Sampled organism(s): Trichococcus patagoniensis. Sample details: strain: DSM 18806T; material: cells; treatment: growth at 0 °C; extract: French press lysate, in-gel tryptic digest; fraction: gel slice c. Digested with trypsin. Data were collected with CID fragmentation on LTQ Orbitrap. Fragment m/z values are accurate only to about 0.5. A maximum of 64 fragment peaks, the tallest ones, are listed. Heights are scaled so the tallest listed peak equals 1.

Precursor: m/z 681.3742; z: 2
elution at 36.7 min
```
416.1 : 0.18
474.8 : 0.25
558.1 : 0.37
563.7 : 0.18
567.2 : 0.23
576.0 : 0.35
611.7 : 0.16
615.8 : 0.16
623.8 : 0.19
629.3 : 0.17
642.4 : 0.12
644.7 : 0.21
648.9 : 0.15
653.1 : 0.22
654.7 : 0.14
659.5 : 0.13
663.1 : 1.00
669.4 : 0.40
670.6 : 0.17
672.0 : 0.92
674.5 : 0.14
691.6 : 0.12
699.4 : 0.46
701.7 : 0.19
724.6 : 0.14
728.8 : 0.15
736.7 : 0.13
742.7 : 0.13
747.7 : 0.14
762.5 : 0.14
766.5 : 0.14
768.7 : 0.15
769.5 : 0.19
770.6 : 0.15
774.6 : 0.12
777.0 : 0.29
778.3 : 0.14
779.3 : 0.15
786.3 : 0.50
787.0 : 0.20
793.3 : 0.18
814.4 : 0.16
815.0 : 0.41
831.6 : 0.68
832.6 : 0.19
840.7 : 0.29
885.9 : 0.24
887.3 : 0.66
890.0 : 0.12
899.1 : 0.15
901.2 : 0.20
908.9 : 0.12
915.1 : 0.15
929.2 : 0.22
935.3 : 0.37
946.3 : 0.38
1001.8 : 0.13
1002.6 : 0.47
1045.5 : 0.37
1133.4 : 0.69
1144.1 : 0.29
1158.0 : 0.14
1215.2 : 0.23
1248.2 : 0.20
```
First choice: IDMDTSGLLVVAK (secure, 99%)
Mods: none
Explained intensity: 42%
Bond coverage: 8 of 12
Protein's organism: Trichococcus patagoniensis
Neutral mass: 1360.734 Da
Order not fixed by the main ion series: I1-D2, V11-K13
Matched peaks:
mz,ion
416.1,y4
474.8,b4
558.1,b5-H2O or y11-H2O²⁺
567.2,y11²⁺
576.0,b5
642.4,y6
663.1,b6
672.0,prec-H2O²⁺
699.4,y7
786.3,y8
887.3,y9
946.3,b9
1002.6,y10
1045.5,b10
1133.4,y11